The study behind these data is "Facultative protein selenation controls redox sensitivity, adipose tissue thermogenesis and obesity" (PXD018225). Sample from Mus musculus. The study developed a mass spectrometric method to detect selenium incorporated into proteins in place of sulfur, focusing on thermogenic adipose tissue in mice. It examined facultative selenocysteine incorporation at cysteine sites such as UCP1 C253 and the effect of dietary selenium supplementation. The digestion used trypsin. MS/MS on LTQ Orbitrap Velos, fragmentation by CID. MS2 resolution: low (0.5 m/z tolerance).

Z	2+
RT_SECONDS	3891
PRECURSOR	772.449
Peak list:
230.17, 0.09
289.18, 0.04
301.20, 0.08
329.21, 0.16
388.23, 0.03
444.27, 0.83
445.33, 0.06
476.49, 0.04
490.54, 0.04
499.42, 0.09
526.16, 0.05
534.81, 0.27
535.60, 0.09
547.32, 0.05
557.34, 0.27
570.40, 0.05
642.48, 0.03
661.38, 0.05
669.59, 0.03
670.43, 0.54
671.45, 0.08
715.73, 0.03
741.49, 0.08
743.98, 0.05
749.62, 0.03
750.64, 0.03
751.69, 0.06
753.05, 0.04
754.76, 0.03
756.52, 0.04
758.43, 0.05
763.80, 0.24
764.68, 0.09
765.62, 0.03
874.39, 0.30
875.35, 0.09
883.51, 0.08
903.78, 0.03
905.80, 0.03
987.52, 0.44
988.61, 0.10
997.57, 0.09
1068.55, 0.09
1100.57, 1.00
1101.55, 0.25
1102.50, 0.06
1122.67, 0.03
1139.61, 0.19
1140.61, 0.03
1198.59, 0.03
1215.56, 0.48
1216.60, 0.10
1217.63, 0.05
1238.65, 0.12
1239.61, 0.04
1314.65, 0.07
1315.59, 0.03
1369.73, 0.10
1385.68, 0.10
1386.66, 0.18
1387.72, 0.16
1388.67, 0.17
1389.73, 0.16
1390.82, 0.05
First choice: [TMT6plex]-VDILVNNAAVMR 99%
Modified residues: a TMT 6/10/11-plex tag on the N-terminus | Formula: C64[13C]4H119N18[15N]O19S | Intensity explained: 69% | Cleavages seen: 10 of 11 | Protein: Retinol dehydrogenase 13 (Rdh13, Q8CEE7) | Protein's organism: Mus musculus | Measured neutral mass: 1542.883 Da | Residues whose order the peaks leave open: V5-N6
Interpreted peaks: y5 (547.32) | y6 (661.38) | y8 (874.39) | y9 (987.52) | y10 (1100.57) | y11 (1215.56) | b1 (329.21) | b2 (444.27) | b3 (557.34) | b4 (670.43) | b6 (883.51) | b7 (997.57) | b8 (1068.55) | b9 (1139.61) | b10 (1238.65) | b11 (1369.73) | y2-NH3 (289.18) | y11-NH3 (1198.59) | b9-NH3 (1122.67) | a1 (301.20) | a4 (642.48) | a5 (741.49) | b2 isotope (445.33) | b4 isotope (671.45) | y8 isotope (875.35) | y9 isotope (988.61) | y10 isotope (1101.55) | b9 isotope (1140.61) | y11 isotope (1216.60) | b10 isotope (1239.61)